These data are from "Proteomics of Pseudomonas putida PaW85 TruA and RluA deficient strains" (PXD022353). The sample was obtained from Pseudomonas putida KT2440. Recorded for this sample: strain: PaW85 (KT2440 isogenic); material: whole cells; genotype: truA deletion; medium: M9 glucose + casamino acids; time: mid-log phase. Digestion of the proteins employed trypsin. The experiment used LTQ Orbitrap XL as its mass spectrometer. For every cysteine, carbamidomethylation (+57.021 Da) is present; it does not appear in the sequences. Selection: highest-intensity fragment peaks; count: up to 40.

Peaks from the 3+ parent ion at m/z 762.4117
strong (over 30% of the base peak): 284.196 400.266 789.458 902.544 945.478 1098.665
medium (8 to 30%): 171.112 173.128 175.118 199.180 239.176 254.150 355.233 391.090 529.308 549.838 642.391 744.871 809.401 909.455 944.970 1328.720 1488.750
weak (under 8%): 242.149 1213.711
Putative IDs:
  GLLIASIECDDPVIFLEPKR [99%]
Chemical formula: C103H169N25O31S
Monoisotopic mass: 2284.2137 Da
Error: -0.2 ppm
Share of listed intensity explained: 90%
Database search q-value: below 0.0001
Measured neutral mass: 2284.213 Da
Order not shown by the fragments: G1-L2, S6-I7, P12-V13, P18-K19
Annotated peaks: 284.20 b3, 789.46 y6, 1098.67 y9, 400.27 y3, 902.54 y7, 945.48 y16^2+ isotope, 171.11 b2, 944.97 y16^2+, 642.39 y5, 529.31 y4, 809.40 y13^2+, 909.46 y15^2+, 1328.72 y11, 549.84 y9^2+, 1488.75 y12, 744.87 y12^2+, 175.12 y1, 391.09 internal CDD